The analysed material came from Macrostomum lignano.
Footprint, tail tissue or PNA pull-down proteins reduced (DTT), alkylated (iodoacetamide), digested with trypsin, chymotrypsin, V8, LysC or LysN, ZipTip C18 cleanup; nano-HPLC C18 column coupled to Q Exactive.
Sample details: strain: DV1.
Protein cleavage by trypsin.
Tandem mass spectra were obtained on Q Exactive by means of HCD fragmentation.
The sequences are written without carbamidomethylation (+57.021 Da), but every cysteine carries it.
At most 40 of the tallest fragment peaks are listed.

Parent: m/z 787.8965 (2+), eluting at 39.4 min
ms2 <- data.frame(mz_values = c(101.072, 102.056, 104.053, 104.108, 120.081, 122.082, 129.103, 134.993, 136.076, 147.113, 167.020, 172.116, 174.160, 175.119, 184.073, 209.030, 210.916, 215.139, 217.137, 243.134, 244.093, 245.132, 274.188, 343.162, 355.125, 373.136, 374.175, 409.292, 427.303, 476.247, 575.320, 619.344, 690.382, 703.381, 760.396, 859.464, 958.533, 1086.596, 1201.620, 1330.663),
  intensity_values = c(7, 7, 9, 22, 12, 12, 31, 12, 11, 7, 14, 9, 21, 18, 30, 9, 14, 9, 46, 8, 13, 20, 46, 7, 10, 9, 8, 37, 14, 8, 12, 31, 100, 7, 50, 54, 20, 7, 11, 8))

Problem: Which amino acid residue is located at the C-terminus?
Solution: That is arginine (R).

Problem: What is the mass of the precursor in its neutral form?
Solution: Evaluating 2 × (m/z − 1.00728) gives 1573.778 Da.

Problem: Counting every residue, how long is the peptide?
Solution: It has 14 residues.

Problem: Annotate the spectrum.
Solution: 175.119 y(1) +R; 274.188 y(2) +V; 476.247 y(4) +SD; 575.320 y(5) +V; 703.381 y(6) +Q; 760.396 y(7) +G; 859.464 y(8) +V; 958.533 y(9) +V; 1086.596 y(10) +Q; 1201.620 y(11) +D; 1330.663 y(12) +E; 245.132 b(2) +ML; 374.175 b(3) +E; 217.137 a(2); 215.139 int LE-CO; 243.134 int LE; 244.093 int DQ; 343.162 int DQV; 355.125 int EDQ-H2O; 373.136 int EDQ; 101.072 Imm-Q; 102.056 Imm-E; 104.053 Imm-M

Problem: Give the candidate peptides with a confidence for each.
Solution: MLEDQVVGQVSDVR
How sure: 99%

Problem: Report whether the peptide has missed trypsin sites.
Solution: It has none.